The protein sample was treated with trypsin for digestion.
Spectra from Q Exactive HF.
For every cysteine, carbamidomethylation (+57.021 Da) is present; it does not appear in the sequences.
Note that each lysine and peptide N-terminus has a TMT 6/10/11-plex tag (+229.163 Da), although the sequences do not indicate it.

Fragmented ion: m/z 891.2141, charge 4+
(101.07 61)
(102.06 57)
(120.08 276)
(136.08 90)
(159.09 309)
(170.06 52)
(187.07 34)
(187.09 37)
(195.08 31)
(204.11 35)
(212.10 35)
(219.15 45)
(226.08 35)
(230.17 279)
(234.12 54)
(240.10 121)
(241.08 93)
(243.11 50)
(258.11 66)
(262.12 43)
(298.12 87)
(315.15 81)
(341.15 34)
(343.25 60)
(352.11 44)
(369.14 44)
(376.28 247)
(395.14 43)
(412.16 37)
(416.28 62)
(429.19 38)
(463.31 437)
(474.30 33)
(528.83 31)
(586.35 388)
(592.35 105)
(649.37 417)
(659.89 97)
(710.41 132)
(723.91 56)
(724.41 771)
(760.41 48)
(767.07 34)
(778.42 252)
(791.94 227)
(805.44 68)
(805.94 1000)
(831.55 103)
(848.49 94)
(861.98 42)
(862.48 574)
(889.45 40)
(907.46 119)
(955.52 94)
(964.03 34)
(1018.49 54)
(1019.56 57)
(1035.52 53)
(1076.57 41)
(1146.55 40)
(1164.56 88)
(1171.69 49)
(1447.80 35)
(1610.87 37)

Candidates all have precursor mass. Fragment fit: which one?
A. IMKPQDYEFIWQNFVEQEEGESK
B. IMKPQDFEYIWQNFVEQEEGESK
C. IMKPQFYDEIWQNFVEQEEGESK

Answer B: IMKPQDFEYIWQNFVEQEEGESK.

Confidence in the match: near certain, 99%
Explained peaks:
  805.94 b9++
  724.41 b8++
  862.48 b10++
  463.31 y2
  649.37 y4
  586.35 b6++
  159.09 immonium W
  230.17 cleaved tag
  120.08 immonium F
  778.42 y5
  376.28 y1
  240.10 int. EQ-H2O
  907.46 y6
  592.35 y3
  831.55 b3
  659.89 b7++
  955.52 b11++
  136.08 immonium Y
  1164.56 y8
  315.15 int. WQ
  258.11 int. EQ
  416.28 b3++
  101.07 immonium Q
  343.25 b1
  102.06 immonium E
  1018.49 y7-NH3
  234.12 int. NF-CO
  1035.52 y7
  243.11 int. QN
  1171.69 b6
  760.41 y5-H2O
  262.12 int. NF
  1076.57 b13++
  1146.55 y8-H2O
  889.45 y6-H2O
  429.19 int. WQN
  1610.87 b9
  1447.80 b8
  341.15 int. PQD
  187.07 int. EG
  474.30 b2
  528.83 b5++